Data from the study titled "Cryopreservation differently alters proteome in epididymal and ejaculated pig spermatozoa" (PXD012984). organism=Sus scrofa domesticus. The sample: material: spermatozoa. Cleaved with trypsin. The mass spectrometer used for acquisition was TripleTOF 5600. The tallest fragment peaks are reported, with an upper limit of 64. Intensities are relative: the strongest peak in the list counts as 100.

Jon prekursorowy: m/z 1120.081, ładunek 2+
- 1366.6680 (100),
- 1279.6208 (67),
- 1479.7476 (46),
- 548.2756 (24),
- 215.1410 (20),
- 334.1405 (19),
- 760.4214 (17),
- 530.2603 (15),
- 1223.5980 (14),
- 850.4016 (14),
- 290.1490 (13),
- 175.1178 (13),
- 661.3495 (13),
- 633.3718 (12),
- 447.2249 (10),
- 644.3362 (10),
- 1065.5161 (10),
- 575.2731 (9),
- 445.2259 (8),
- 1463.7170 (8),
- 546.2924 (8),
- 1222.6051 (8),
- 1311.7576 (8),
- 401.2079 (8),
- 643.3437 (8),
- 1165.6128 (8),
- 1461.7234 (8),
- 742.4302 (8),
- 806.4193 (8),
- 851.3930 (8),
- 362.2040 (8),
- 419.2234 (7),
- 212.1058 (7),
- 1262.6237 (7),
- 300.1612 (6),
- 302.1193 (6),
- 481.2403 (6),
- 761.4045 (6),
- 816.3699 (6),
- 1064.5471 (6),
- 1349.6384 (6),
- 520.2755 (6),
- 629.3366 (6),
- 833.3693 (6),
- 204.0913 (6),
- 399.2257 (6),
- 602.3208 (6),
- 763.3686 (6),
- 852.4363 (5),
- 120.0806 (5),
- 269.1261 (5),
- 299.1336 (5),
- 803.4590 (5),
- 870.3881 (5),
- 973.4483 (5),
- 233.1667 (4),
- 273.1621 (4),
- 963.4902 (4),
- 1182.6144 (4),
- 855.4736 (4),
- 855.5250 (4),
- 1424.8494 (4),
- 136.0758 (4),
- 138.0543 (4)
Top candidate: TLFGEIVLSGGTTLFQGLDDR
Reliability: 99%
Chemical formula: C100H159N25O33
Calculated mass: 2238.1532 Da
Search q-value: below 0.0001
Order not shown by the fragments: T1-L2, G11-T12, F15-Q16, G17-D19
Identified fragments:
175.1178	y1
290.1490	y2
575.2731	y5
850.4016	y7
963.4902	y8
1064.5471	y9
1222.6051	y11
1279.6208	y12
1366.6680	y13
1479.7476	y14
215.1410	b2
362.2040	b3
419.2234	b4
548.2756	b5
661.3495	b6
760.4214	b7
833.3693	y7-NH3
1262.6237	y12-NH3
1349.6384	y13-NH3
1461.7234	y14-H2O
530.2603	b5-H2O
643.3437	b6-H2O
520.2755	a5
334.1405	FGE internal
399.2257	GEIV internal
447.2249	LFGE internal
120.0806	imm. F